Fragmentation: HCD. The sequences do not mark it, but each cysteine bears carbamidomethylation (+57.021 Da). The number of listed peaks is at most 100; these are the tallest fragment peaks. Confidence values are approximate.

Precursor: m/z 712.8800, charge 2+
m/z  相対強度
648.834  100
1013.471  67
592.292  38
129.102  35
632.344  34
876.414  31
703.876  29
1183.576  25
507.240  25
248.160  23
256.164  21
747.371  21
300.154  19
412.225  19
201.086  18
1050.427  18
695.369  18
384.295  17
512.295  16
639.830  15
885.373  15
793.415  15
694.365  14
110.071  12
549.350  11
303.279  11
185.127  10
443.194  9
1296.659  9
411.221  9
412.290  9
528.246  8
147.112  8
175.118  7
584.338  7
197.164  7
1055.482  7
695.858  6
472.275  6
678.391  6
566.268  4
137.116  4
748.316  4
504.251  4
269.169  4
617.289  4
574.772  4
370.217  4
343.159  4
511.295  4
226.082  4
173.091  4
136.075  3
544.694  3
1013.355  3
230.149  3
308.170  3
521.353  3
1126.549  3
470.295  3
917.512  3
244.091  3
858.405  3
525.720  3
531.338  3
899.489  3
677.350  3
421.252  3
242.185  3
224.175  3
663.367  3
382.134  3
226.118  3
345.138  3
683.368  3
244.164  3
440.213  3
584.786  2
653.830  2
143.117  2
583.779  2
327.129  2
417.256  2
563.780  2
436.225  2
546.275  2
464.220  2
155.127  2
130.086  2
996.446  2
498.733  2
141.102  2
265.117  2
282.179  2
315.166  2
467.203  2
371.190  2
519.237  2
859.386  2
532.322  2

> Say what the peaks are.
147.11 y1 | 417.26 y3 | 632.34 y5 | 747.37 y6 | 876.41 y7 | 1013.47 y8 | 507.24 y8^2+ | 1126.55 y9 | 563.78 y9^2+ | 1183.58 y10 | 592.29 y10^2+ | 1296.66 y11 | 648.83 y11^2+ | 242.19 b2 | 412.29 b4 | 549.35 b5 | 678.39 b6 | 793.42 b7 | 639.83 b11^2+ | 129.10 y1-18 | 130.09 y1-17 | 858.41 y7-18 | 859.39 y7-17 | 996.45 y8-17 | 583.78 y10-17^2+ | 224.18 b2-18 | 282.18 b3-17 | 531.34 b5-18 | 532.32 b5-17 | 384.30 a4 | 521.35 a5 | 703.88 precursor-18^2+ | 308.17 GIH internal | 382.13 HED internal | 421.25 LGIH internal | 110.07 imm(H)

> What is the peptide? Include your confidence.
#1 KLGIHEDSQNRK (very high)

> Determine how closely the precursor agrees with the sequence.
-5.4 ppm, based on a calculated m/z of 712.8839.

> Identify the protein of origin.
Heat shock protein HSP 90-alpha (HSP90AA1, P07900), residues 446 to 457.

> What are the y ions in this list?
y1, y3, y5, y6, y7, y8, y9, y10 and y11.